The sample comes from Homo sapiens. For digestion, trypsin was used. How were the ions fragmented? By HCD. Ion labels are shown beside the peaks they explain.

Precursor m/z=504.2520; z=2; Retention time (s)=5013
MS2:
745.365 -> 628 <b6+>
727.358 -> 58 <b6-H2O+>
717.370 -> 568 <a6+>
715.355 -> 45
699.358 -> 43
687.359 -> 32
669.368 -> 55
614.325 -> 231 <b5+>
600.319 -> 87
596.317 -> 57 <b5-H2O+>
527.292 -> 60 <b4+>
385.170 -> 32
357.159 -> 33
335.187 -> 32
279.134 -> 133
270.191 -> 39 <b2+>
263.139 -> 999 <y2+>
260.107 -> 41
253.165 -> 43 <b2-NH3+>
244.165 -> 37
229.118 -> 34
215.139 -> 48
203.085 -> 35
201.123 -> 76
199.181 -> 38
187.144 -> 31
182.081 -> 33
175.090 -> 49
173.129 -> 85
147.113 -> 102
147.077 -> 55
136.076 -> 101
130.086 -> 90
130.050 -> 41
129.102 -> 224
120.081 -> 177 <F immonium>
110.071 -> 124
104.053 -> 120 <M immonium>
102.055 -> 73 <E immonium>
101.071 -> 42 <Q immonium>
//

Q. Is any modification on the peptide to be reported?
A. Negative.

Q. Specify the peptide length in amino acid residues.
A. The peptide is 8 residues long.

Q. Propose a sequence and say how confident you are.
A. IRQESMPF (confidence 95%)

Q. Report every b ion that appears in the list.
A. b2, b4, b5 and b6.

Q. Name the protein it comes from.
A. Neuronal-specific septin-3 (SEPTIN3, Q9UH03), residues 254 to 261.

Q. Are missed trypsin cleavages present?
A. n = 1; after R2.

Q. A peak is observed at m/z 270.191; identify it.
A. For m/z 270.191, the assignment is b2+: the first 2 residues (IR), charge 1+.